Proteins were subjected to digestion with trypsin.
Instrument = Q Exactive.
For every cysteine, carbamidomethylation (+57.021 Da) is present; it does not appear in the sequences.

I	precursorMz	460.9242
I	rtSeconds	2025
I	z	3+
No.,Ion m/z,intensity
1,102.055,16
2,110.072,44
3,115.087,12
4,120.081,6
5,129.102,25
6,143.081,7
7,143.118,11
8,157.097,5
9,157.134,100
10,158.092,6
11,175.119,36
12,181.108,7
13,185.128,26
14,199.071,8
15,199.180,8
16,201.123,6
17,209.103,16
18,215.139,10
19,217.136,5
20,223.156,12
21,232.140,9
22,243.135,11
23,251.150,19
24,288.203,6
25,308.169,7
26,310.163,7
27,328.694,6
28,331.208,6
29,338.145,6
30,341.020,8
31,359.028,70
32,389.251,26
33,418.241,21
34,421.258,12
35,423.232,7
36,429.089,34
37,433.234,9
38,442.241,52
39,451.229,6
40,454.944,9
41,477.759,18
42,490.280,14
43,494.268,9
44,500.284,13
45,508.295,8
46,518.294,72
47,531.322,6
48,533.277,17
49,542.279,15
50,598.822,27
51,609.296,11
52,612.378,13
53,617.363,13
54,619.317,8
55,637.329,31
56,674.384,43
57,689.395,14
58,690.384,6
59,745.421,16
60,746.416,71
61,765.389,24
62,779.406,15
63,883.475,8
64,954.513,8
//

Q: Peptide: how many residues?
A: It contains 14 residues.

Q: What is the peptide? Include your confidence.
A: ALIEAHGGTISVGR (99%)

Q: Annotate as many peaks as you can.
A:
| m/z | ion |
|---|---|
| 175.119 | y1 |
| 232.140 | y2 |
| 331.208 | y3 |
| 418.241 | y4 |
| 531.322 | y5 |
| 689.395 | y7 |
| 746.416 | y8 |
| 883.475 | y9 |
| 442.241 | y9^2 |
| 954.513 | y10 |
| 477.759 | y10^2 |
| 542.279 | y11^2 |
| 598.822 | y12^2 |
| 185.128 | b2 |
| 158.092 | y1-NH3 |
| 433.234 | y9-H2O^2 |
| 533.277 | y11-H2O^2 |
| 157.134 | a2 |
| 129.102 | internal VG-CO |
| 157.097 | internal VG |
| 181.108 | internal AH-CO |
| 201.123 | internal IS |
| 209.103 | internal AH |
| 215.139 | internal TI |
| 243.135 | internal IE |
| 338.145 | internal EAH |
| 451.229 | internal IEAH |
| 102.055 | E immonium |
| 110.072 | H immonium |

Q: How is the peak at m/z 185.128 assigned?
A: m/z 185.128 = b2; the first 2 residues (AL), charge 1+.